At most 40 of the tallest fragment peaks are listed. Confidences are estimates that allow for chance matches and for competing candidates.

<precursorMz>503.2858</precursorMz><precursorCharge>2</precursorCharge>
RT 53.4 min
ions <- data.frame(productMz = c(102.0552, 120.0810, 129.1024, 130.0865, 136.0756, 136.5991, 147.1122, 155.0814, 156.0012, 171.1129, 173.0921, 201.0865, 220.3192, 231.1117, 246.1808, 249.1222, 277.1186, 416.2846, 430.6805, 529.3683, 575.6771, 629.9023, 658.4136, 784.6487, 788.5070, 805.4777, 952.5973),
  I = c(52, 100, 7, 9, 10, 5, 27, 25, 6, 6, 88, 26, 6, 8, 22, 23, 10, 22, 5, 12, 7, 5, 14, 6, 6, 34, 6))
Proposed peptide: AEFEIGLVK, probability 99%
Molecular formula: C47H76N10O14; Monoisotopic mass: 1004.5542 Da; Observed mass: 1004.557 Da
Fragment annotation:
147.11	y1
246.18	y2
416.28	y4
529.37	y5
658.41	y6
805.48	y7
201.09	b2
129.10	y1-18
130.09	y1-17
173.09	a2
171.11	int IG
249.12	int EF-28
277.12	int EF
102.06	E immonium
120.08	F immonium

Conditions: Origin (species): Bacillus amyloliquefaciens. Sample conditions: strain: Ba168 (CGMCC 6462); material: culture supernatant proteins; medium: inorganic nitrogen medium (glucose, ammonium sulfate); time: 72 h; extract: ammonium sulfate precipitate, tryptic digest. Enzymatic digestion was performed using trypsin. The spectra were recorded on Q Exactive.